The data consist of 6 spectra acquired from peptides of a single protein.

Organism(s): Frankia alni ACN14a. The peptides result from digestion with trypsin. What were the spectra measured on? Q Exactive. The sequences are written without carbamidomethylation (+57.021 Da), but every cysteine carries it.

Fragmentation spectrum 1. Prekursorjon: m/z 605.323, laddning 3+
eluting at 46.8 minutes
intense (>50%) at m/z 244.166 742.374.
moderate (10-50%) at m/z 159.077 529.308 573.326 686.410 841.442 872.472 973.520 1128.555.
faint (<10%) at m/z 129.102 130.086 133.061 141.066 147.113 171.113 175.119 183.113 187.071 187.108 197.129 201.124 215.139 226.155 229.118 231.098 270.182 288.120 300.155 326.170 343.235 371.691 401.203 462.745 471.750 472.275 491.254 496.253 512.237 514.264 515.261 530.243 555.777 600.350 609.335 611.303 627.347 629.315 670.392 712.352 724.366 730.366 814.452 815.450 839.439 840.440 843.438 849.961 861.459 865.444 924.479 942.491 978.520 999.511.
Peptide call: ERVELDVTGELTEVPK, high, 99%
Peak annotations: 129.102 y1-H2O; 130.086 y1-NH3; 141.066 internal TG-H2O; 147.113 y1; 159.077 internal TG; 183.113 internal VT-H2O; 187.071 internal GE; 197.129 internal VP; 201.124 internal VT; 215.139 internal LT; 226.155 y2-H2O; 229.118 internal VE; 231.098 internal TE; 244.166 y2; 288.120 internal TGE; 300.155 internal GEL; 326.170 internal EVP; 343.235 y3; 371.691 b6 2+; 401.203 internal TGEL; 462.745 b8-H2O 2+; 471.750 b8 2+; 472.275 y4; 491.254 b9-H2O 2+; 496.253 b4-H2O; 514.264 b4; 555.777 b10-H2O 2+; 573.326 y5; 609.335 b5-H2O; 627.347 b5; 686.410 y6; 724.366 b6-H2O; 742.374 b6; 815.450 y7; 841.442 b7; 872.472 y8; 924.479 b8-H2O; 942.491 b8; 973.520 y9; 999.511 b9; 1128.555 b10

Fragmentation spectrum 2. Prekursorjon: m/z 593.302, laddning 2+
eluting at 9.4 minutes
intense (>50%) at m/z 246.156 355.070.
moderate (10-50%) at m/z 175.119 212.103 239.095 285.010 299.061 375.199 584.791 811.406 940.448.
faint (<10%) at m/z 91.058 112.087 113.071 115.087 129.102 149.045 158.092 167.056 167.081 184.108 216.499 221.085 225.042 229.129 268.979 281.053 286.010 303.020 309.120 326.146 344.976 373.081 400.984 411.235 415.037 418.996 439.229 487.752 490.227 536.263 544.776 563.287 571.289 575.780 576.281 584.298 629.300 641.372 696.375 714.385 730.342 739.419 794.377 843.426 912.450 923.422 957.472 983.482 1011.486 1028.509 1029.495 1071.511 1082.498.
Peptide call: PNNLTRDEAR, high, 99%
Peak annotations: 112.087 imm(R-NH3); 158.092 y1-NH3; 175.119 y1; 184.108 a2; 212.103 b2; 229.129 y2-NH3; 246.156 y2; 309.120 b3-NH3; 326.146 b3; 375.199 y3; 411.235 a4; 439.229 b4; 487.752 y8 2+; 490.227 y4; 536.263 y9-NH3 2+; 544.776 y9 2+; 584.298 precursor-H2O 2+; 584.791 precursor-NH3 2+; 629.300 y5-NH3; 696.375 b6; 730.342 y6-NH3; 794.377 b7-NH3; 811.406 b7; 843.426 y7-NH3; 912.450 a8; 923.422 b8-NH3; 940.448 b8; 957.472 y8-NH3; 1011.486 b9; 1071.511 y9-NH3

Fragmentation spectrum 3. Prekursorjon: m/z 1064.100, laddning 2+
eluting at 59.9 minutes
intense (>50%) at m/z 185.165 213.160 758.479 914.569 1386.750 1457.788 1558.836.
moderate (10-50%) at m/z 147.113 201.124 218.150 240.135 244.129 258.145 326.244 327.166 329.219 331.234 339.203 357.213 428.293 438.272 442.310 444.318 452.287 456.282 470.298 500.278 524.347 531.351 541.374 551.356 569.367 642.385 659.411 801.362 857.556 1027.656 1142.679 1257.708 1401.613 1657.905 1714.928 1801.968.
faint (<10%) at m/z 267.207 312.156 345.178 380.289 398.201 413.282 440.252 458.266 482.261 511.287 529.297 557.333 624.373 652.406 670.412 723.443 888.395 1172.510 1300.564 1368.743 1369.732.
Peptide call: LVLSGVTAEDDIGVVQSLLAK, high, 99%
Peak annotations: 147.113 y1; 185.165 a2; 201.124 y2-NH3; 213.160 b2; 218.150 y2; 240.135 internal LSG-H2O; 244.129 internal SGV; 258.145 internal LSG; 326.244 b3; 331.234 y3; 345.178 internal SGVT; 357.213 internal VLSG; 444.318 y4; 452.287 b5-H2O; 470.298 b5; 531.351 y5; 541.374 a6; 551.356 b6-H2O; 569.367 b6; 642.385 y6-NH3; 652.406 b7-H2O; 659.411 y6; 670.412 b7; 723.443 b8-H2O; 758.479 y7; 914.569 y9; 1027.656 y10; 1142.679 y11; 1257.708 y12; 1368.743 y13-H2O; 1369.732 b14; 1386.750 y13; 1457.788 y14; 1558.836 y15; 1657.905 y16; 1714.928 y17; 1801.968 y18

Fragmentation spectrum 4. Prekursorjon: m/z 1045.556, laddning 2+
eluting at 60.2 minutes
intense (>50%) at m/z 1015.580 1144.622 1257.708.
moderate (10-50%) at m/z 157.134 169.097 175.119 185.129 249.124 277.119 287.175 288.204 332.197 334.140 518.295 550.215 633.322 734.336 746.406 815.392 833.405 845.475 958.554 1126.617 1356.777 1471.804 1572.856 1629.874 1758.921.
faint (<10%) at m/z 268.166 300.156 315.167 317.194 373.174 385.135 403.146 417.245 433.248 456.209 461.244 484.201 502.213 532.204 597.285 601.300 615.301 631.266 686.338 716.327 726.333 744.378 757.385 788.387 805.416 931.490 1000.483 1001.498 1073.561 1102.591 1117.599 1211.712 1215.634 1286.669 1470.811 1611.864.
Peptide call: ALFEGTDVIEGLVLDTELR, high, 99%
Peak annotations: 157.134 a2; 175.119 y1; 185.129 b2; 249.124 internal FE-CO; 277.119 internal FE; 288.204 y2; 300.156 internal IEG; 332.197 b3; 334.140 internal FEG; 373.174 internal GTDV; 403.146 internal EGTD; 417.245 y3; 433.248 a4; 461.244 b4; 518.295 y4; 601.300 b6-H2O; 633.322 y5; 716.327 b7-H2O; 734.336 b7; 746.406 y6; 805.416 a8; 815.392 b8-H2O; 833.405 b8; 845.475 y7; 958.554 y8; 1015.580 y9; 1126.617 y10-H2O; 1144.622 y10; 1257.708 y11; 1356.777 y12; 1471.804 y13; 1572.856 y14; 1611.864 y15-H2O; 1629.874 y15; 1758.921 y16

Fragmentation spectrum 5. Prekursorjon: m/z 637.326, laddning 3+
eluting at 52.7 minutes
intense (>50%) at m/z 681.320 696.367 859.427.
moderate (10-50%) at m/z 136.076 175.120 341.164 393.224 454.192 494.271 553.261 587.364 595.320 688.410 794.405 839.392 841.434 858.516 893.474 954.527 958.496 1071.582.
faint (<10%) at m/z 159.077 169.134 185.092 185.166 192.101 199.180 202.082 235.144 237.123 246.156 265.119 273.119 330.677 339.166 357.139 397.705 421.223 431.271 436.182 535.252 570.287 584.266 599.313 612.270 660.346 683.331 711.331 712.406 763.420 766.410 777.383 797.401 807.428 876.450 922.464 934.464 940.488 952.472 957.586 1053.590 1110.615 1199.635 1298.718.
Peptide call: SAPPGSDVQLVYTTTFAR, high, 99%
Peak annotations: 136.076 imm(Y); 159.077 b2; 175.120 y1; 237.123 internal YT-CO; 246.156 y2; 265.119 internal YT; 339.166 internal PPGS; 357.139 internal PGSD; 393.224 y3; 454.192 internal PPGSD; 494.271 y4; 553.261 internal PPGSDV; 584.266 a7; 595.320 y5; 612.270 b7; 683.331 a8; 696.367 y6; 711.331 b8; 839.392 b9; 859.427 y7; 876.450 y16 2+; 934.464 b10-H2O; 940.488 y8-H2O; 952.472 b10; 958.496 y8; 1071.582 y9; 1199.635 y10; 1298.718 y11

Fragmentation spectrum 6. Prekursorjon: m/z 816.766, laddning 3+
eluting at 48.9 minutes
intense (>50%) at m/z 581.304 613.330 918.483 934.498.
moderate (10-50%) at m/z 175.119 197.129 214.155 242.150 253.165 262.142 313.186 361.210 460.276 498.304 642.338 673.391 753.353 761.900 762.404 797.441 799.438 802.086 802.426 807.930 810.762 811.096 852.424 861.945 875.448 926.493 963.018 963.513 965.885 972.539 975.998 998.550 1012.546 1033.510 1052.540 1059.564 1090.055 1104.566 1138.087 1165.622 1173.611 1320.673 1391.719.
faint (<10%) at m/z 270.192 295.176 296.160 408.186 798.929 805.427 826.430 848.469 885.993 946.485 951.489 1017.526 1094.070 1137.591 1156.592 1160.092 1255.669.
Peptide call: IRLDDLAESNRLTVVGDGVYSR, high, 99%
Peak annotations: 175.119 y1; 253.165 b2-NH3; 270.192 b2; 408.186 y3-NH3; 498.304 b4; 581.304 y5; 613.330 b5; 642.338 b11 2+; 753.353 y7; 761.900 y14 2+; 762.404 y14 2+ 13C; 798.929 b14 2+; 799.438 b14 2+ 13C; 810.762 precursor-H2O 3+; 811.096 precursor-NH3 3+; 826.430 y15 2+; 848.469 b15 2+; 852.424 y8; 861.945 y16 2+; 918.483 y17 2+; 926.493 b8; 934.498 b17 2+; 951.489 y9; 963.018 b18 2+; 963.513 b18 2+ 13C; 975.998 y18 2+; 1012.546 b19 2+; 1033.510 y19 2+; 1052.540 y10; 1090.055 y20 2+; 1094.070 b20 2+; 1137.591 b21 2+; 1138.087 b21 2+ 13C; 1165.622 y11
Another precursor seems to contribute: QIAFNSGLEGGVVVDK (2+), giving 242.150 b2; 262.142 y2; 313.186 b3; 361.210 y3; 460.276 y4; 673.391 y7; 802.426 y8; 972.539 y10; 1059.564 y11; 1173.611 y12; 1320.673 y13; 1391.719 y14

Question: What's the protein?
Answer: Aminopeptidase N (FRAAL1858, Q0RPM3).

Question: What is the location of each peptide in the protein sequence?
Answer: PNNLTRDEAR (2-11), IRLDDLAESNRLTVVGDGVYSR (82-103), ERVELDVTGELTEVPK (503-518), LVLSGVTAEDDIGVVQSLLAK (587-607), SAPPGSDVQLVYTTTFAR (638-655), ALFEGTDVIEGLVLDTELR (667-685).

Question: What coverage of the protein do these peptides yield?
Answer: 12% of the protein: 106 of 849 residues.